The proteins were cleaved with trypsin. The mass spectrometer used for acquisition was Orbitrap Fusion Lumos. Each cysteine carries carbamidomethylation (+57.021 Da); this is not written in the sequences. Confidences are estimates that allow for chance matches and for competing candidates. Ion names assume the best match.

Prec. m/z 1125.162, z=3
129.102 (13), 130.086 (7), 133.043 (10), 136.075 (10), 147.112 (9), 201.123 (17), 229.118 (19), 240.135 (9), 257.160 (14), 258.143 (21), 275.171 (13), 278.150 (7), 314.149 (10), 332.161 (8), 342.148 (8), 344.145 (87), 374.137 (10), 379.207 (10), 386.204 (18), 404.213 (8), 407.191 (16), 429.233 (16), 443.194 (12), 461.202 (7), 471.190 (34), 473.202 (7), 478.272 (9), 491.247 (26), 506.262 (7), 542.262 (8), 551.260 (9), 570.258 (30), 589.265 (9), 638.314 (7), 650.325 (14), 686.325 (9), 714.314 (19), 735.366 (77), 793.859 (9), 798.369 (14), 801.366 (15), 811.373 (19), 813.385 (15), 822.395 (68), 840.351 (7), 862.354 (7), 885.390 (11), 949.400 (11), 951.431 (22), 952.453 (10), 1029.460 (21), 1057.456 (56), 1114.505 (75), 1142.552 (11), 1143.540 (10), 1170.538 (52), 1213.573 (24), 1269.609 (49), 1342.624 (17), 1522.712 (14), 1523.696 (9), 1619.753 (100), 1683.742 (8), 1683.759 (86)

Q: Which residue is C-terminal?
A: The residue is lysine (K).

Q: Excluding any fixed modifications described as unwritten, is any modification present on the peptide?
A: Yes, it bears oxidation on M17.

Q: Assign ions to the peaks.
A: [(147.11, "y1 +K"), (275.17, "y2 +Q"), (404.21, "y3 +E"), (491.25, "y4 +S"), (638.31, "y5 +F"), (735.37, "y6 +P"), (822.40, "y7 +S"), (1114.51, "y9 +YE"), (1213.57, "y10 +V"), (1342.62, "y11 +E"), (793.86, "y13++ +PM[+15.9949]"), (1683.76, "y14 +P"), (229.12, "b2 +ID"), (344.15, "b3 +D"), (1057.46, "b9"), (1170.54, "b10 +L"), (1269.61, "b11 +V"), (129.10, "y1-H2O"), (130.09, "y1-NH3"), (257.16, "y2-H2O"), (258.14, "y2-NH3"), (386.20, "y3-H2O"), (1522.71, "y13-CH4SO"), (1619.75, "y14-CH4SO"), (885.39, "b15-H2O++"), (201.12, "a2"), (1029.46, "a9"), (1142.55, "a10"), (314.15, "SPF-H2O internal"), (332.16, "SPF internal"), (342.15, "PPM[+15.9949] internal"), (374.14, "PM[+15.9949]E internal"), (379.21, "QHL internal"), (461.20, "ESPF internal"), (471.19, "PPM[+15.9949]E internal"), (473.20, "PM[+15.9949]EV internal"), (570.26, "PPM[+15.9949]EV internal"), (589.27, "PFSEQ internal"), (133.04, "imm. C(cam)"), (136.08, "imm. Y")]

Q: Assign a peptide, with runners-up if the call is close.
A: IDDIYGDQHLVCTCPPM[+15.9949]EVYESPFSEQK - confident

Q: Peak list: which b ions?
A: b2, b3, b9, b10 and b11.

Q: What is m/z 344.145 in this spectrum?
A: The identity of the m/z 344.145 peak is b3: the first 3 residues (IDD), charge 1+.

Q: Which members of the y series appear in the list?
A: y1, y2, y3, y4, y5, y6, y7, y9, y10, y11, y13 and y14.